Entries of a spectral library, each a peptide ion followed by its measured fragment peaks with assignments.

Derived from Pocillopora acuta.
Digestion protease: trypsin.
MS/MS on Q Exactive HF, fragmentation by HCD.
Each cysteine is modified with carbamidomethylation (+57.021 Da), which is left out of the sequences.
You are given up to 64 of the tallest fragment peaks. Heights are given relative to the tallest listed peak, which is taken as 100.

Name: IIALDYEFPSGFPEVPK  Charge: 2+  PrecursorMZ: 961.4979
m=136.076 i=100.0 (Y immonium)
m=147.113 i=38.1 (y1)
m=159.092 i=23.5
m=163.112 i=18.8
m=169.134 i=15.5
m=173.128 i=16.1
m=175.119 i=41.8
m=183.113 i=16.2
m=183.149 i=40.8
m=185.129 i=22.8
m=185.165 i=25.4
m=186.088 i=30.2
m=187.144 i=17.7
m=197.128 i=19.9
m=199.108 i=16.3
m=199.180 i=62.5 (a2)
m=201.123 i=42.3
m=211.144 i=29.3
m=213.160 i=21.7
m=215.139 i=25.7
m=226.119 i=18.3
m=227.103 i=18.7
m=227.176 i=62.2 (b2)
m=228.134 i=30.5
m=229.116 i=19.5
m=233.129 i=15.2
m=242.150 i=15.0
m=243.135 i=14.8
m=244.166 i=35.6 (y2)
m=261.124 i=17.4
m=268.166 i=14.7
m=285.158 i=32.8
m=296.198 i=15.4
m=298.212 i=33.1 (b3)
m=326.172 i=22.5 (internal PEV)
m=343.198 i=14.6
m=569.335 i=39.4 (y5)
m=705.338 i=15.0
m=714.344 i=22.9
m=847.406 i=18.5
m=861.418 i=19.4
m=904.428 i=15.4
m=939.484 i=21.5
m=943.450 i=16.5
m=944.460 i=17.9
m=948.442 i=22.1
m=949.441 i=24.9
m=957.506 i=51.8 (y9)
m=1026.501 i=16.6
m=1045.514 i=16.3
m=1063.476 i=28.5
m=1064.455 i=24.0
m=1104.581 i=26.2 (y10)
m=1105.559 i=16.0
m=1111.526 i=15.4
m=1162.536 i=24.2
m=1163.534 i=36.3
m=1216.597 i=16.3 (y11-NH3)
m=1233.593 i=16.4
m=1275.622 i=30.0
m=1276.620 i=43.0
m=1375.696 i=27.2
m=1376.664 i=16.1
m=1522.760 i=20.4
How sure: 99%

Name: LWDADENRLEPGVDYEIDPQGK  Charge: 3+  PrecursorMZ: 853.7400
m=187.087 i=11.4
m=201.123 i=7.2
m=204.134 i=13.1 (y2)
m=215.140 i=8.0
m=226.119 i=23.3 (internal PQ)
m=272.176 i=32.1 (a2)
m=282.146 i=7.6
m=283.141 i=9.5 (internal PQG)
m=300.171 i=27.2 (b2)
m=317.182 i=30.7
m=369.177 i=15.3 (internal PGVD)
m=411.236 i=7.2 (y4-H2O)
m=415.198 i=13.3 (b3)
m=429.246 i=100.0 (y4)
m=434.235 i=8.5
m=523.289 i=7.7
m=544.271 i=16.7 (y5)
m=551.284 i=15.7
m=631.347 i=25.9
m=649.361 i=11.5
m=657.360 i=12.8 (y6)
m=659.320 i=9.5 (y12 2+)
m=697.391 i=13.7
m=746.386 i=8.8
m=786.400 i=14.5 (y7)
m=797.377 i=13.0
m=819.434 i=10.6
m=828.385 i=13.7
m=844.420 i=14.0
m=867.458 i=43.0
m=889.392 i=17.6
m=915.434 i=8.4
m=943.413 i=28.5 (b16-NH3 2+)
m=945.503 i=7.2
m=949.465 i=20.1 (y8)
m=972.462 i=8.9
m=980.486 i=11.1
m=1015.560 i=13.9
m=1037.495 i=10.2 (y18 2+)
m=1064.492 i=23.9 (y9)
m=1072.586 i=17.1
m=1073.001 i=12.9 (y19 2+)
m=1073.537 i=19.9
m=1086.535 i=7.4
m=1113.535 i=8.2 (b9)
m=1126.525 i=9.4
m=1129.497 i=9.6
m=1130.525 i=37.6 (y20 2+)
m=1137.608 i=10.0
m=1164.628 i=13.4
m=1196.555 i=7.6
m=1214.579 i=10.0 (a10)
m=1240.681 i=7.4
m=1242.578 i=41.6 (b10)
m=1261.684 i=17.8
m=1297.692 i=20.7
m=1311.585 i=10.9
m=1317.634 i=23.3 (y12)
m=1318.645 i=23.3 (y12 M+1)
m=1319.666 i=10.0
m=1336.622 i=7.8
m=1363.694 i=9.3
m=1716.791 i=10.2
m=1831.812 i=24.4
How sure: 99%

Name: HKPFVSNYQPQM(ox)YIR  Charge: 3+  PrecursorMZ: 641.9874
m=136.076 i=43.5 (Y immonium)
m=147.113 i=7.2
m=171.149 i=8.7
m=175.119 i=19.3 (y1)
m=183.113 i=5.3
m=185.165 i=6.8
m=187.107 i=6.1 (internal VS)
m=199.144 i=6.6
m=201.123 i=10.0
m=202.083 i=5.3 (internal SN)
m=208.865 i=11.8
m=215.139 i=5.8
m=217.133 i=5.4 (internal PF-CO)
m=226.119 i=7.1 (internal QP)
m=229.119 i=5.3
m=245.128 i=7.8 (internal PF)
m=266.161 i=10.6 (b2)
m=288.203 i=6.5 (y2)
m=291.181 i=5.3
m=292.128 i=6.6 (internal YQ)
m=304.131 i=5.8
m=344.195 i=4.8 (internal PFV)
m=380.210 i=6.6 (y6-CH4SO 2+)
m=383.203 i=4.9
m=388.198 i=7.1
m=397.202 i=5.5 (b7-NH3 2+)
m=412.210 i=22.4 (y6 2+)
m=451.265 i=5.7 (y3)
m=464.737 i=8.0
m=473.254 i=8.4
m=487.248 i=5.3 (b8 2+)
m=487.748 i=5.7 (b8 2+ M+1)
m=495.762 i=7.7
m=534.300 i=6.8 (y4-CH4SO)
m=545.270 i=6.3 (internal PFVSN)
m=598.297 i=6.2 (y4)
m=609.349 i=4.9 (b5)
m=618.320 i=6.0
m=635.315 i=7.5
m=662.361 i=6.0 (y5-CH4SO)
m=696.381 i=5.0 (b6)
m=708.330 i=7.0 (internal PFVSNY)
m=726.354 i=5.6 (y5)
m=733.369 i=6.8
m=742.372 i=6.9
m=746.374 i=6.8
m=759.416 i=91.1 (y6-CH4SO)
m=761.408 i=5.5
m=772.349 i=6.2
m=792.408 i=5.2 (b7-H2O)
m=793.398 i=6.3 (b7-NH3)
m=807.355 i=5.7
m=810.435 i=8.5
m=823.413 i=100.0 (y6)
m=840.414 i=7.8
m=859.452 i=5.1
m=870.453 i=10.2
m=881.435 i=4.6
m=887.464 i=8.5
m=888.454 i=5.0
m=934.437 i=5.2 (y7-NH3)
m=951.468 i=9.7 (y7)
m=973.487 i=10.7 (b8)
m=1101.540 i=6.8 (b9)
How sure: 99%

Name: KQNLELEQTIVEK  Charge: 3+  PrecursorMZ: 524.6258
m=110.072 i=47.8
m=120.081 i=62.6 (b2-H2O 2+)
m=129.066 i=7.0
m=129.102 i=100.0 (y1-H2O)
m=130.050 i=5.7
m=130.065 i=6.2
m=130.087 i=24.8 (y1-NH3)
m=136.076 i=74.7
m=141.102 i=9.6
m=147.113 i=40.5 (y1)
m=159.092 i=10.0
m=169.097 i=6.9
m=173.128 i=10.4
m=175.119 i=26.4
m=185.093 i=5.9
m=185.164 i=9.4
m=187.143 i=7.4
m=191.118 i=6.9
m=197.128 i=11.2
m=199.180 i=6.2
m=200.139 i=7.1
m=201.123 i=14.2
m=208.865 i=11.9
m=213.086 i=5.9
m=215.139 i=16.9
m=228.133 i=6.9
m=229.118 i=9.6
m=233.164 i=15.3
m=240.133 i=9.9 (b2-NH3)
m=243.134 i=10.7
m=244.165 i=8.6
m=251.068 i=6.1
m=258.145 i=9.5 (y2-H2O)
m=288.202 i=9.9
m=294.182 i=6.0
m=304.119 i=7.6
m=349.685 i=7.3
m=375.224 i=13.1 (y3)
m=391.233 i=9.0
m=419.200 i=8.7
m=484.289 i=5.8 (b4)
m=504.204 i=8.1
m=517.752 i=6.2
m=526.261 i=8.1
m=534.231 i=34.6
m=589.353 i=13.7 (y5)
m=591.332 i=11.0
m=596.305 i=8.2 (b5-NH3)
m=613.330 i=23.3 (b5)
m=614.325 i=7.6
m=627.288 i=8.1
m=633.246 i=10.5
m=694.346 i=7.9
m=702.364 i=6.9
m=717.420 i=13.3 (y6)
m=720.371 i=14.5
m=721.361 i=8.8
m=726.398 i=9.4
m=750.359 i=8.3
m=756.454 i=8.4
m=819.447 i=8.3
m=828.430 i=5.8
m=840.400 i=7.3
m=841.418 i=6.0
How sure: 99%

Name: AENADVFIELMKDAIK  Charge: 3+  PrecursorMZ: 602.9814
m=129.102 i=29.4 (y1-H2O)
m=130.086 i=13.3 (y1-NH3)
m=136.075 i=22.6
m=147.113 i=28.3 (y1)
m=155.082 i=23.7
m=158.092 i=17.9
m=163.112 i=10.9
m=169.061 i=7.0
m=173.092 i=78.5 (a2)
m=175.119 i=15.1
m=186.088 i=36.4
m=187.108 i=6.7
m=197.129 i=6.1
m=199.180 i=8.0
m=201.087 i=45.8 (b2)
m=201.122 i=9.1
m=215.103 i=8.0
m=215.139 i=9.3
m=226.082 i=7.6
m=233.164 i=13.6
m=247.144 i=8.1
m=251.038 i=5.8
m=251.068 i=100.0
m=255.145 i=6.7
m=261.159 i=13.0
m=272.171 i=9.4
m=276.134 i=7.1
m=286.139 i=8.5 (internal ADV)
m=301.114 i=27.9 (internal NAD)
m=304.093 i=10.6
m=304.136 i=8.5
m=315.130 i=11.5 (b3)
m=331.233 i=8.7 (y3)
m=362.170 i=6.5 (internal DVF)
m=400.181 i=10.8 (internal NADV)
m=446.259 i=9.3 (y4)
m=457.235 i=6.3
m=500.281 i=8.8
m=530.806 i=9.4 (y9 2+)
m=532.289 i=43.6
m=574.354 i=7.9 (y5)
m=584.267 i=28.8
m=585.279 i=33.7
m=604.840 i=14.8
m=631.355 i=5.7
m=653.874 i=10.8 (y11 2+)
m=705.402 i=17.2 (y6)
m=711.387 i=19.6 (y12 2+)
m=746.903 i=11.6 (y13 2+)
m=752.389 i=6.3
m=789.402 i=8.7
m=801.413 i=9.6
m=803.919 i=8.0 (y14 2+)
m=818.483 i=23.8 (y7)
m=819.472 i=11.4
m=902.485 i=10.6
m=929.494 i=6.3
m=947.521 i=45.6 (y8)
m=1001.557 i=8.2
m=1060.607 i=32.8 (y9)
m=1062.583 i=6.7
m=1207.677 i=34.3 (y10)
m=1306.720 i=6.2 (y11)
m=1422.777 i=6.1
How sure: 99%